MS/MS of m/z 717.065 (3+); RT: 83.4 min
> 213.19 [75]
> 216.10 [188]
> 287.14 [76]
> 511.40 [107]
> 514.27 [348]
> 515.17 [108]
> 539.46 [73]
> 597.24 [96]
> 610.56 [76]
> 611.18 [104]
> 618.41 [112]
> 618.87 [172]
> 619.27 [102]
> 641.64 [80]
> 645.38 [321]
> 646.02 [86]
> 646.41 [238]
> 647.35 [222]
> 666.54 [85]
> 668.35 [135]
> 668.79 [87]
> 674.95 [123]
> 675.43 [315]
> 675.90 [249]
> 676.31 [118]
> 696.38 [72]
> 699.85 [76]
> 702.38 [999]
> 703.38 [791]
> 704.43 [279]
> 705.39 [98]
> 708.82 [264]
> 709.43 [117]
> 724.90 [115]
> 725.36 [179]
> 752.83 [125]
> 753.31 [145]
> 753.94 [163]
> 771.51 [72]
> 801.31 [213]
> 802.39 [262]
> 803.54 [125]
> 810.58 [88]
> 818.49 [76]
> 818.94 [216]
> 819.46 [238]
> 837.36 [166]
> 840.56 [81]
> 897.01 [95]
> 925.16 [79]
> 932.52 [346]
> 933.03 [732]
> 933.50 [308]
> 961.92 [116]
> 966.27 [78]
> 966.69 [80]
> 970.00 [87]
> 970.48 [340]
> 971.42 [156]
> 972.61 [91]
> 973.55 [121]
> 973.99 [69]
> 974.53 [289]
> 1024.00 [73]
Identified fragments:
213.19	b2
514.27	y5
515.17	y5 13C
539.46	b5
618.41	b13++ or b6-H2O
645.38	y6
674.95	b14++
702.38	y7
724.90	b15++
753.31	b16++
801.31	y8
818.94	b17++
973.55	b20++
Putative peptide: IVLGRPGNNVSAGLVGMPNVGK
How sure: fairly confident, 90%
Also possible: -
PTMs: none
Calculated mass: 2148.1837 Da
Matched intensity: 25%
Precursor neutral mass: 2148.173 Da

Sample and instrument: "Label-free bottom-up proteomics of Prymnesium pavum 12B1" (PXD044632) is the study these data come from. The analysed material came from Prymnesium parvum. Conditions of this sample: strain: 12B1; material: lyophilized cell pellet; extract: tryptic peptides (urea/SDS lysate). Proteolysis: trypsin. The peptide ions were fragmented by CID; the mass spectrometer was Orbitrap Fusion. Fragment tolerance: 0.5 m/z.